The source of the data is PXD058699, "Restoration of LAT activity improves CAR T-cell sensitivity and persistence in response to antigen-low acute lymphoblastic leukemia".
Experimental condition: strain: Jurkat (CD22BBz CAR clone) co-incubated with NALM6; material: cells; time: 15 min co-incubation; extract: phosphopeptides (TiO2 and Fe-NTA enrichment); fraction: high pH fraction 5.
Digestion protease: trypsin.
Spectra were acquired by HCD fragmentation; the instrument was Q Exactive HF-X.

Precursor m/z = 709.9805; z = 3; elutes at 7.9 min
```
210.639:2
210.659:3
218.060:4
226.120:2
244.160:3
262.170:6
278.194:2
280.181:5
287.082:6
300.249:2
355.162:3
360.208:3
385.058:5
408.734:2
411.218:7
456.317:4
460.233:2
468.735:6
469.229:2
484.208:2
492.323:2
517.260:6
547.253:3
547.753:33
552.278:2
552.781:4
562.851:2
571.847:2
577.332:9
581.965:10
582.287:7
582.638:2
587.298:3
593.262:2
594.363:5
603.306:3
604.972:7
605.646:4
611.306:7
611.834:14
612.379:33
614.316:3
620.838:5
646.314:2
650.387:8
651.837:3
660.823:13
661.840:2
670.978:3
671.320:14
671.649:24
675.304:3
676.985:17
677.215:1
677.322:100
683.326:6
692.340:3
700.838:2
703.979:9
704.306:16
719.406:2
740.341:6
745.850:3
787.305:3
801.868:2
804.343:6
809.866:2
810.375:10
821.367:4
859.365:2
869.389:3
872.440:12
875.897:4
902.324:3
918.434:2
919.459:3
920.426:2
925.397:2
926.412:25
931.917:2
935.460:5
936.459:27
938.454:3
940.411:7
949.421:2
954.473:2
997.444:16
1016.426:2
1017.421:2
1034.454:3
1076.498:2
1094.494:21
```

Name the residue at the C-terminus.
K = lysine.

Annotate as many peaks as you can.
280.181 → y2 +EK[Label:2H(4)]
411.218 → y3 +M
611.306 → y5 +AE
740.341 → y6 +E
869.389 → y7 +E
926.412 → y8 +G
997.444 → y9 +A
1094.494 → y10 +P
547.753 → y10^2
872.440 → y15^2
581.965 → y15^3
218.060 → b2 +C[Carbamidomethyl]G
385.058 → b3 +S[Phospho]
902.324 → b7
1034.454 → b8 +K[Label:2H(4)]
859.365 → b15^2
262.170 → y2-H2O
1076.498 → y10-H2O
935.460 → y17-H3PO4^2
287.082 → b3-H3PO4
675.304 → b6-H3PO4
804.343 → b7-H3PO4
936.459 → b8-H3PO4
1016.426 → b8-H2O
1017.421 → b8-NH3
468.735 → b8-H3PO4^2
517.260 → b9-H3PO4^2
552.781 → b10-H3PO4^2
593.262 → b10-NH3^2
745.850 → b14-H3PO4^2
810.375 → b15-H3PO4^2
875.897 → b16-H3PO4^2
940.411 → b17-H3PO4^2
677.322 → p-H3PO4^3
703.979 → p-H2O^3
704.306 → p-NH3^3
226.120 → internal PAG
355.162 → internal PAGE
484.208 → internal PAGEE
650.387 → internal PR[Label:13C(6)]EEK[Label:2H(4)]

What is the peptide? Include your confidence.
* C[Carbamidomethyl]GS[Phospho]PR[Label:13C(6)]EEK[Label:2H(4)]PAGEEAEMEK[Label:2H(4)] (prob. 99%)